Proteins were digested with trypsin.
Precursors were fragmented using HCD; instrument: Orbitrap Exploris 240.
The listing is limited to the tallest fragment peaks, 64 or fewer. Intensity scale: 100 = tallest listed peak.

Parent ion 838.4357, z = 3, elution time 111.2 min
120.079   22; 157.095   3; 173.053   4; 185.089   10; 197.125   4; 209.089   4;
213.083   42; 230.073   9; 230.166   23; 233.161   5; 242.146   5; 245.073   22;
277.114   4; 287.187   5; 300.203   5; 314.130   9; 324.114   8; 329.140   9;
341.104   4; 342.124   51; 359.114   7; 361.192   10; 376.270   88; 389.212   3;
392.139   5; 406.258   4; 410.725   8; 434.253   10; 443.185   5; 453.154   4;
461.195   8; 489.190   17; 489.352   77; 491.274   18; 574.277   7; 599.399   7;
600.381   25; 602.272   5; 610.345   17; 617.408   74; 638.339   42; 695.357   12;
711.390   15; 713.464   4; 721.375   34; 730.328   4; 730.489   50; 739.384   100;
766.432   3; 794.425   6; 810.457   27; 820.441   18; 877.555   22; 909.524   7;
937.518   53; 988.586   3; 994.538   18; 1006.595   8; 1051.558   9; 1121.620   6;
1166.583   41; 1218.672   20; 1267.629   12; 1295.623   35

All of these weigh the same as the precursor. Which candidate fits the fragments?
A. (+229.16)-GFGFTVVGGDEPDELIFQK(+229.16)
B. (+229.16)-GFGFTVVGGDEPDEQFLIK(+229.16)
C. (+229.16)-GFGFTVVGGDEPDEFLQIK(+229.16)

C, (+229.16)-GFGFTVVGGDEPDEFLQIK(+229.16). Matched fragment ions of the b and y series: 15 for A, 16 for B and 18 for C.

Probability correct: 0.99
Matched peaks: 120.08 is imm F; 157.10 is int. VG; 173.05 is int. GD; 185.09 is int. PD-28; 213.08 is int. PD; 230.07 is int. GGD; 230.17 is cleaved tag; 242.15 is int. LQ; 245.07 is int. DE; 277.11 is int. EF; 287.19 is b1; 324.11 is int. DEP-18; 329.14 is int. VGGD; 342.12 is int. DEP; 359.11 is int. GGDE; 376.27 is y1; 389.21 is int. FLQ; 392.14 is int. DEF; 406.26 is a2; 434.25 is b2; 489.19 is int. PDEF; 489.35 is y2; 491.27 is b3; 599.40 is y3-18; 600.38 is y3-17; 602.27 is int. PDEFL; 610.35 is a4; 617.41 is y3; 638.34 is b4; 711.39 is a5; 713.46 is y4-17; 721.38 is b5-18; 730.33 is int. PDEFLQ; 730.49 is y4; 739.38 is b5; 820.44 is b6-18; 877.56 is y5; 909.52 is a7; 937.52 is b7; 988.59 is y6-18; 994.54 is b8; 1006.60 is y6; 1051.56 is b9; 1121.62 is y7; 1166.58 is b10; 1218.67 is y8; 1267.63 is a11; 1295.62 is b11